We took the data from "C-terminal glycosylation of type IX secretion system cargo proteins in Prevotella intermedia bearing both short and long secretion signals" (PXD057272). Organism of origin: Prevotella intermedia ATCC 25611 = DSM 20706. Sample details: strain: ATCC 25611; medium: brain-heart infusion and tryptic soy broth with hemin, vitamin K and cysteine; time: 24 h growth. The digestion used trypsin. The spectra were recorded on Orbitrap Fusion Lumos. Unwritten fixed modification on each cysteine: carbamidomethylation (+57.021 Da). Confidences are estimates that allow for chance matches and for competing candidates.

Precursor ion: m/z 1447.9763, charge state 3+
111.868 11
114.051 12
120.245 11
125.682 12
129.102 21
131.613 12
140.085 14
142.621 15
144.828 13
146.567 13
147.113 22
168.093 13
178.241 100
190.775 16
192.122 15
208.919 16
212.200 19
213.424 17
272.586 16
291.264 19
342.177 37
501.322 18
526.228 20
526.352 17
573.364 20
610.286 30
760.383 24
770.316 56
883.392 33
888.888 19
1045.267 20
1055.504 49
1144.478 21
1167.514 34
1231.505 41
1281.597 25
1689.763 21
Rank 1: VGANDSPTSQVDNDNKYWITQGQAM(ox)FNLSNM(ox)LCGYNEK
Probability correct: 0.60
Observed mass: 4340.907 Da
Peak annotations: {"770.316": "y6", "1231.505": "y10", "342.177": "b4", "1167.514": "y10-CH4SO", "883.392": "y7", "610.286": "y5", "147.113": "y1", "1144.478": "y9", "129.102": "a2", "526.228": "b6-H2O"}